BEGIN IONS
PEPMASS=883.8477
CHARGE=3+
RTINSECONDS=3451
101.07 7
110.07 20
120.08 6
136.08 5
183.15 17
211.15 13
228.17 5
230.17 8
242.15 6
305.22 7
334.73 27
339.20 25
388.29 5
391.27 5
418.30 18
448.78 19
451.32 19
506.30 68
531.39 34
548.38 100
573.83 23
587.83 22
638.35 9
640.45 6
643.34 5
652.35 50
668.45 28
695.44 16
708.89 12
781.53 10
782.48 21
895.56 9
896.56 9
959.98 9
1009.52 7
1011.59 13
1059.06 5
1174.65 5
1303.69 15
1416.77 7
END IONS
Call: [TMTpro]-ILHIDDYELPLQLSFPK[TMTpro]
Confidence: 0.99
Modifications: a TMTpro tag on the N-terminus and a TMTpro tag on K17
Molecular formula: C113[13C]14H199N23[15N]4O33
Calculated monoisotopic mass: 2648.5075 Da
Precursor error: +5.2 ppm
Explained intensity: 90%
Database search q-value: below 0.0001
From protein: Inactive dipeptidyl peptidase 10 (Dpp10, Q6NXK7)
Taxon: Mus musculus
Measured neutral mass: 2648.521 Da
Order not fixed by the main ion series: P10-Q12
Fragment annotation: 101.07 Imm-Q, 110.07 Imm-H, 120.08 Imm-F, 136.08 Imm-Y, 183.15 int(LP-CO), 211.15 int(LP), 242.15 int(LQ), 305.22 cleaved tag, 334.73 b3++, 339.20 int(PLQ), 391.27 b4++, 418.30 b1, 448.78 b5++, 451.32 y1, 506.30 b6++, 531.39 b2, 548.38 y2, 587.83 b7++, 640.45 a3, 643.34 b8-H2O++, 652.35 b8++, 668.45 b3, 695.44 y3, 708.89 b9++, 781.53 b4, 782.48 y4, 895.56 y5, 896.56 b5, 1011.59 b6, 1174.65 b7, 1303.69 b8, 1416.77 b9

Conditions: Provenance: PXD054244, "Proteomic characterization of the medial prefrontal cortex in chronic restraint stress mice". The sample comes from Mus musculus. enzyme=trypsin. Instrument = Orbitrap Fusion Lumos.